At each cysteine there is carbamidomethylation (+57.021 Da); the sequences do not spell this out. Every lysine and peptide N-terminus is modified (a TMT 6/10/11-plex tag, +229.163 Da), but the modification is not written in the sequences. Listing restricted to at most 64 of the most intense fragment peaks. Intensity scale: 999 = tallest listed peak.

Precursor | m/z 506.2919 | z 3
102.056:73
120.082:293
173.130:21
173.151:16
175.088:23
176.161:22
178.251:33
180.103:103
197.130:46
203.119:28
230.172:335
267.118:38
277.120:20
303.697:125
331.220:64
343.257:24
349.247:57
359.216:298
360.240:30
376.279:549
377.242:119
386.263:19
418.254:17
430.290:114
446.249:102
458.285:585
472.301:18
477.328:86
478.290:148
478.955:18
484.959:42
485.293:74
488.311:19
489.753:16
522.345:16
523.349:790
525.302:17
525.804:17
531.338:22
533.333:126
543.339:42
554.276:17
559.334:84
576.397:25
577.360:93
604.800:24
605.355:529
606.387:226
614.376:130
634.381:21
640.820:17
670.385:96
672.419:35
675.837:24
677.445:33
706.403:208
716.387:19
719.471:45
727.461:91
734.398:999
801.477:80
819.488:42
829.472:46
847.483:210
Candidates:
- EVFELM[Oxidation]FK - 0.99
Modifications: oxidation on M6
Calculated monoisotopic mass: 1515.8413 Da
Cleavages seen: 7 of 7
Species: Desulfitobacterium hafniense
Order not fixed by the main ion series: none
Labelled peaks: b4 (734.398), y2 (523.349), b2 (458.285), y1 (376.279), b3 (605.355), whole tag (230.172), b1 (359.216), immonium F (120.082), y3-64 (606.387), b5 (847.483), a4 (706.403), a2 (430.290), y3 (670.385), a3 (577.360), parent-64^3+ isotope (485.293), immonium E (102.056), a1 (331.220), b5-18 (829.472), y4-64 (719.471), a5 (819.488), parent-64^3+ (484.959), internal FE (277.120), b4-18 (716.387)

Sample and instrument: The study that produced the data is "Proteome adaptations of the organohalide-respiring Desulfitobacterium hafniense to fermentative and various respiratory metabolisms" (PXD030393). Species of origin: Desulfitobacterium hafniense DCB-2. Experimental condition: strain: DCB-2; material: cells; extract: OFF-Gel peptide fraction; fraction: 02. Protease for the digest: trypsin. These are HCD spectra acquired on Orbitrap Fusion Lumos.